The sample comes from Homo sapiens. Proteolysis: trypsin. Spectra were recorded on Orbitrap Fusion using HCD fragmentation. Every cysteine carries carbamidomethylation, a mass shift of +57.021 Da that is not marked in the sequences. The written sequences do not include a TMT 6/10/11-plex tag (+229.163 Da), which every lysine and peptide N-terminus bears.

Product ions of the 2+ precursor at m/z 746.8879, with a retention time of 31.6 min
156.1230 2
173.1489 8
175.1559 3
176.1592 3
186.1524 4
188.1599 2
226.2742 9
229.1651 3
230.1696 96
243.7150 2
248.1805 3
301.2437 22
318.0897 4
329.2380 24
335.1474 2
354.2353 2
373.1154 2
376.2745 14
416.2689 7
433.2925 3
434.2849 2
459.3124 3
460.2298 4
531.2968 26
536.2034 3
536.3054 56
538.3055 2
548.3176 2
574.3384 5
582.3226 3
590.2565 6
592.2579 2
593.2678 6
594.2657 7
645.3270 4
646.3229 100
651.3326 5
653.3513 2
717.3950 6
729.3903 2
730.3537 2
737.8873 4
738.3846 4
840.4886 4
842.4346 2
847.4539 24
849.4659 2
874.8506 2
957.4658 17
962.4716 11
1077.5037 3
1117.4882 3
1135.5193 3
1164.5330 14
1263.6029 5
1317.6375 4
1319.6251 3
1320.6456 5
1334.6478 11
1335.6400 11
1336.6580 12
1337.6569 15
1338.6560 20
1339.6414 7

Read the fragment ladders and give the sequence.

The precursor ion at m/z 746.8879 carries charge 2+, so its neutral mass is 1491.761 Da.

y series, reading in from the C-terminus, initial value water plus a proton (19.018):
y1 376.2745: +357.2567 = K(+229.16)
y2 536.3054: +160.0309 = C(+57.02)
y3 651.3326: +115.0272 = D
y5 847.4539: +196.1213 = tentatively P + V, order unknown
y6 962.4716: +115.0177 = D
y7 1077.5037: +115.0321 = D
y8 1164.5330: +87.0293 = S
The last y ion falls 328.24 short of MH+, which corresponds to V with the terminal +229.16

b ladder as read from the N-terminus, with a proton (1.007) as the base:
b1 329.2380: +328.2307 = V with the terminal +229.16
b2 416.2689: +87.0309 = S
b3 531.2968: +115.0279 = D
b4 646.3229: +115.0261 = D
b6 842.4346: +196.1117 = tentatively P + V, order unknown
b7 957.4658: +115.0312 = D
b8 1117.4882: +160.0224 = C(+57.02)
Taking water and the last b ion from MH+ leaves 357.27 = K(+229.16)

These steps get as far as VSDD{196.1117}DCK, leaving the gaps open.

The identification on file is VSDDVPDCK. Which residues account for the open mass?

196.1117 Da is VP, whose residues add up to 196.121.
The peptide's calculated mass is 1491.764 Da.

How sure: near certain
Interpreted peaks: tag ion (230.1696) | a1 (301.2437) | int(SDD) (318.0897) | b1 (329.2380) | int(PDC) (373.1154) | y1 (376.2745) | b2 (416.2689) | b3 (531.2968) | y2 (536.3054) | b4 (646.3229) | y3 (651.3326) | parent-H2O²⁺ (737.8873) | parent-NH3²⁺ (738.3846) | b6 (842.4346) | y5 (847.4539) | b7 (957.4658) | y6 (962.4716) | y7 (1077.5037) | b8 (1117.4882) | y8 (1164.5330)